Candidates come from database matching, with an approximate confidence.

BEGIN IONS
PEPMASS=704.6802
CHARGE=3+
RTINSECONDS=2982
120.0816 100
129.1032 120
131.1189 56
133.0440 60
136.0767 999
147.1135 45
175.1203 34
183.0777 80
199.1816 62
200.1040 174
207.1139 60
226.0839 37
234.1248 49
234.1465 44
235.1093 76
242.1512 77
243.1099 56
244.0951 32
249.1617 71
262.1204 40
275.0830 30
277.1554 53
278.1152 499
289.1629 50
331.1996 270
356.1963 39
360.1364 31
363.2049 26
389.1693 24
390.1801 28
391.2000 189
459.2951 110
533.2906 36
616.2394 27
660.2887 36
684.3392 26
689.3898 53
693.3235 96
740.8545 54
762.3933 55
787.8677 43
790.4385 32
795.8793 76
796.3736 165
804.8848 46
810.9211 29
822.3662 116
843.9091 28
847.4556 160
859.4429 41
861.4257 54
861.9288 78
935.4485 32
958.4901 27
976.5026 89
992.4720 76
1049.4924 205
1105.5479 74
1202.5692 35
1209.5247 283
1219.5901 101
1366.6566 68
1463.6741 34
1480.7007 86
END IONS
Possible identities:
1) (+43.01)-AYLLQNFNEEGTTEKPSK (strong)
Theoretical neutral mass: 2111.0171 Da; Error: +0.8 ppm; Share of listed intensity explained: 69%; Bonds covered: 15 of 17; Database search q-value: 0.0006; Residues whose order the peaks leave open: A1-Y2, T13-E14
Annotated peaks:
120.0816 imm. F
129.1032 y1-H2O
136.0767 imm. Y
147.1135 y1
226.0839 NE-H2O internal
234.1248 NF-CO internal
234.1465 y2
242.1512 LQ internal
243.1099 QN internal
244.0951 NE internal
249.1617 YL-CO internal
262.1204 NF internal
277.1554 YL internal
278.1152 b2
331.1996 y3
356.1963 LQN internal
363.2049 a3
389.1693 EGTT internal
390.1801 QNF internal
391.2000 b3
459.2951 y4
689.3898 y6
740.8545 y13²⁺
790.4385 y7
795.8793 y14-H2O²⁺
796.3736 y14-NH3²⁺
804.8848 y14²⁺
847.4556 y8
861.4257 y15²⁺
861.9288 y15²⁺+i
958.4901 y9-H2O
976.5026 y9
1105.5479 y10
1202.5692 y11-NH3
1219.5901 y11
1366.6566 y12
1463.6741 y13-NH3
1480.7007 y13

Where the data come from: The enzyme used for digestion was trypsin. Instrument used: Orbitrap Exploris 480. Fragmentation used: HCD.